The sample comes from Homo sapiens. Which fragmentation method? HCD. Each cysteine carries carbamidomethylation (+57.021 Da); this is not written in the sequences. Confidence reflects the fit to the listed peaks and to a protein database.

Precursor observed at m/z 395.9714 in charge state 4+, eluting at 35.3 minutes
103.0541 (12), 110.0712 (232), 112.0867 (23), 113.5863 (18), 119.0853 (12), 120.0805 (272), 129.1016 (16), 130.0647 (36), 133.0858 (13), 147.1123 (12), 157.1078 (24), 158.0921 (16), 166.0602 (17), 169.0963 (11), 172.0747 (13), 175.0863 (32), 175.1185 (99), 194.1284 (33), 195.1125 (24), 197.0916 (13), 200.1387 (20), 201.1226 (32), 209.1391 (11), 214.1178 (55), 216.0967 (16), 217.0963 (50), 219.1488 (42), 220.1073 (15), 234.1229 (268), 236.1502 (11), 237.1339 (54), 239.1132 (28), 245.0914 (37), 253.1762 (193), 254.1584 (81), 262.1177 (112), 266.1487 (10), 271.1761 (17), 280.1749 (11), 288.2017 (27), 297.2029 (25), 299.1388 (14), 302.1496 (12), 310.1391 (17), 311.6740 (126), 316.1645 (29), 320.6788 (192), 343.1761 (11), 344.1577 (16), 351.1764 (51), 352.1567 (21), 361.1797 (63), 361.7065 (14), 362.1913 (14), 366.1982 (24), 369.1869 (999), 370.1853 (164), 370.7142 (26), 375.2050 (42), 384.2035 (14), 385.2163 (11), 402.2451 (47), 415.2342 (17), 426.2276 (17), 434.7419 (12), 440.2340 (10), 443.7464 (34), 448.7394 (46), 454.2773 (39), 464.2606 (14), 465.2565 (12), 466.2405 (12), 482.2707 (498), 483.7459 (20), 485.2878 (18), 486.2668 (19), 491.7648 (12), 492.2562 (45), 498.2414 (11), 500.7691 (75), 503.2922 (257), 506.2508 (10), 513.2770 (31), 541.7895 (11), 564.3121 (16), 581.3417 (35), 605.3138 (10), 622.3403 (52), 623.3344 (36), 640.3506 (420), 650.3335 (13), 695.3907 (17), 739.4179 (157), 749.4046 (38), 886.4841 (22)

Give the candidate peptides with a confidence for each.
RPDIVNFVHTNLR
Confidence in the match: near certain

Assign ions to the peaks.
b3 (369.19), b4 (482.27), y5 (640.35), Imm-F (120.08), int(NF-CO) (234.12), y4 (503.29), Imm-H (110.07), y5^2 (320.68), y6 (739.42), y5-H2O^2 (311.67), int(NF) (262.12), y1 (175.12), b2 (254.16), y8^2 (500.77), int(VN) (214.12), b2-NH3 (237.13), y5-H2O (622.34), b3-H2O (351.18), y3 (402.25), y8-NH3^2 (492.26), a4 (454.28), b5 (581.34), y7^2 (443.75), int(HT) (239.11), y2 (288.20), y1-H2O (157.11), Imm-R-NH3 (112.09), y7 (886.48), b3-NH3 (352.16), y4-NH3 (486.27), y2-NH3 (271.18), y1-NH3 (158.09), int(TN) (216.10), b5-NH3 (564.31), int(FVH) (384.20), b4-H2O (464.26), y8-H2O^2 (491.76), y7-H2O^2 (434.74), int(HTNL) (466.24), b2-H2O (236.15), int(NFVH) (498.24), y9-NH3^2 (541.79), y3-NH3 (385.22)

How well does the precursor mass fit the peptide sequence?
The theoretical value, m/z 395.9719, yields a relative error of -1.1 ppm.

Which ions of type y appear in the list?
y1, y2, y3, y4, y5, y6, y7 and y8.